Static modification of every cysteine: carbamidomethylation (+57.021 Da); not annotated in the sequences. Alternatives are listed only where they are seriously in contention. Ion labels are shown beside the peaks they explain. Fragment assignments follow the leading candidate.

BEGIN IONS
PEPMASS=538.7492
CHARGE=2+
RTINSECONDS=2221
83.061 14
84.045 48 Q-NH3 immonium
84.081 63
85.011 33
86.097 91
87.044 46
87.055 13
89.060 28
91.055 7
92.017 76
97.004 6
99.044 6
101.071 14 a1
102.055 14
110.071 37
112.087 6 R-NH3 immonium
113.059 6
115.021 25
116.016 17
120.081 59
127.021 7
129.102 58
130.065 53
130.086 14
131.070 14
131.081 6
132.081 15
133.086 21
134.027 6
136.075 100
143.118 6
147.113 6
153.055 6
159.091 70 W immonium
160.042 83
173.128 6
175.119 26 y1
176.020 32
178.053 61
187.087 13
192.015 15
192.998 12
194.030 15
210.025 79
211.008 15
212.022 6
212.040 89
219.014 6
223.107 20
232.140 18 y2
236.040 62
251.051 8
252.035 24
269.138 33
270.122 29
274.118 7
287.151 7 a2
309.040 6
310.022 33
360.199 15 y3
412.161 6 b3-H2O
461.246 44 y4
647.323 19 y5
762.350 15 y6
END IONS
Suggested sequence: QWDWTQGR
Conf.: fairly high
Mods: none | Theoretical neutral mass: 1075.4835 Da | Precursor mass error: +0.3 ppm | Intensity explained: 16% | Backbone bonds with an ion: 6 of 7 | Precursor neutral mass: 1075.484 Da

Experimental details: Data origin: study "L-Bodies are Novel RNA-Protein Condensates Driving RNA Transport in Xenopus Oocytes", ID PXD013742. organism=Xenopus laevis. Recorded for this sample: material: oocyte lysate, cross-linked, size-exclusion void-volume fractions; time: stage II oocyte. The digesting enzyme was trypsin. Source instrument: Q Exactive.